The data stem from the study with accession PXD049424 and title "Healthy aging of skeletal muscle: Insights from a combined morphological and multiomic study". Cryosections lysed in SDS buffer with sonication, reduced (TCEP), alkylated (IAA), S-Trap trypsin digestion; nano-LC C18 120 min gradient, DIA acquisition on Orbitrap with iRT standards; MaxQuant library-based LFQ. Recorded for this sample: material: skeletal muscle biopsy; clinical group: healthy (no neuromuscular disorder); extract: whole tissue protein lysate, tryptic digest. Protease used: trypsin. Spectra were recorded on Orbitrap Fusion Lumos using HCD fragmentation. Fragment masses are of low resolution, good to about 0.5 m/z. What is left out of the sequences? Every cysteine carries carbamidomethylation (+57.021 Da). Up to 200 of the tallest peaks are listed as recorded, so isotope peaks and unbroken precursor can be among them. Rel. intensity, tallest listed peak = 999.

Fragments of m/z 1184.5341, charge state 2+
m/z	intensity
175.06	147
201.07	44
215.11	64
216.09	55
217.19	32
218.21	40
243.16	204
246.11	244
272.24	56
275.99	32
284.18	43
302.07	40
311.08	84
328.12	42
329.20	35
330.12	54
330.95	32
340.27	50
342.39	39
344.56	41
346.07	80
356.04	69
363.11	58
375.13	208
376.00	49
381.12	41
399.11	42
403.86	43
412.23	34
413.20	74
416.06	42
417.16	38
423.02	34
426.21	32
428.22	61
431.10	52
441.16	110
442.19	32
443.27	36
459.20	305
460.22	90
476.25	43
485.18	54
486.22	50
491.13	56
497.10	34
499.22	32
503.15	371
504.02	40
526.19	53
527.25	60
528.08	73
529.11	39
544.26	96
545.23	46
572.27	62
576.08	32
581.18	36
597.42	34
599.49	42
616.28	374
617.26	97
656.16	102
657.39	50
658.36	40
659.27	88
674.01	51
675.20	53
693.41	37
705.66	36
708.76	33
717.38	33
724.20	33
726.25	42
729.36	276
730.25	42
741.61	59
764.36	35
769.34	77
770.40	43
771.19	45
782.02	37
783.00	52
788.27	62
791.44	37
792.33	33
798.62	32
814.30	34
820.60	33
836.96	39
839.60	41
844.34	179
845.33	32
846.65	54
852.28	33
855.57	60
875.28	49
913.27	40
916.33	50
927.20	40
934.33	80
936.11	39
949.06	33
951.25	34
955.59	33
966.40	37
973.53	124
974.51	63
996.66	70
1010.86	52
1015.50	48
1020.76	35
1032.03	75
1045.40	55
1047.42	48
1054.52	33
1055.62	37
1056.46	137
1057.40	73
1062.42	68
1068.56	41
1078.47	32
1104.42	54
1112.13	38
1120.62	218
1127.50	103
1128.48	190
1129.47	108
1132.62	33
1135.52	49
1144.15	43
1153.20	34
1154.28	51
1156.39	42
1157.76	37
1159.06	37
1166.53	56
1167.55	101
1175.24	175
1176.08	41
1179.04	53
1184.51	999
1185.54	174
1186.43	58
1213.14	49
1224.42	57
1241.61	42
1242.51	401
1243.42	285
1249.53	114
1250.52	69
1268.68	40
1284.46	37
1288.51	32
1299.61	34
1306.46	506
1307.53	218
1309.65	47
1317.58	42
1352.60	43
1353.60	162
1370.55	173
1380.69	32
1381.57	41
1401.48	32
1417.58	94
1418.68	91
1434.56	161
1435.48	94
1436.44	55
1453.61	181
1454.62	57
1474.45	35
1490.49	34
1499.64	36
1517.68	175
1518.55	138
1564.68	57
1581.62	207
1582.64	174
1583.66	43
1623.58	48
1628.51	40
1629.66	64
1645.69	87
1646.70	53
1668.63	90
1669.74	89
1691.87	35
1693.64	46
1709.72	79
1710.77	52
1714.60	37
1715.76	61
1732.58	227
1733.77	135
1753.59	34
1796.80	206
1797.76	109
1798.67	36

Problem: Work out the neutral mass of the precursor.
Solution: With 1.00728 as the proton mass, (m/z − 1.00728) × 2 = 2367.054 Da.

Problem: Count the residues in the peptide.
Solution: Its length is 20 residues.

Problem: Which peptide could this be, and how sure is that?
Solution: LETDISQM[Oxidation]QGEM[Oxidation]EDILQEAR (almost certain, 99%)

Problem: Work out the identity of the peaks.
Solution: y1 175.06, y2 246.11, y3 375.13, y4 503.15, y5 616.28, y6 729.36, y7 844.34, y8 973.53, y9 1120.62, y10 1249.53, y11 1306.46, y12 1434.56, y13 1581.62, y13^2+ 791.44, y14 1709.72, y15 1796.80, y19^2+ 1128.48, b2 243.16, b4 459.20, b5 572.27, b6 659.27, b8 934.33, b9 1062.42, y4-18 485.18, y11-18 1288.51, y12-17 1417.58, b4-18 441.16, b7-18 769.34, b8-18 916.33, b9-17 1045.40, a2 215.11, a4 431.10, a5 544.26, p-18^2+ 1175.24, y3 isotope 376.00, b4-18 isotope 442.19, b4 isotope 460.22, y4 isotope 504.02, y5 isotope 617.26, y6 isotope 730.25, y7 isotope 845.33, y8 isotope 974.51, y10 isotope 1250.52, y11 isotope 1307.53, y12-17 isotope 1418.68, y12 isotope 1435.48, y13 isotope 1582.64, y14 isotope 1710.77, y15 isotope 1797.76

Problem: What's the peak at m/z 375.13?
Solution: m/z 375.13 is labelled y3, which refers to the last 3 residues (EAR), charge 1+.

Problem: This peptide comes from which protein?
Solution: Myosin-2 (MYH2, Q9UKX2), residues 1736 to 1755.

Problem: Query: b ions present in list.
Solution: b2, b4, b5, b6, b8 and b9.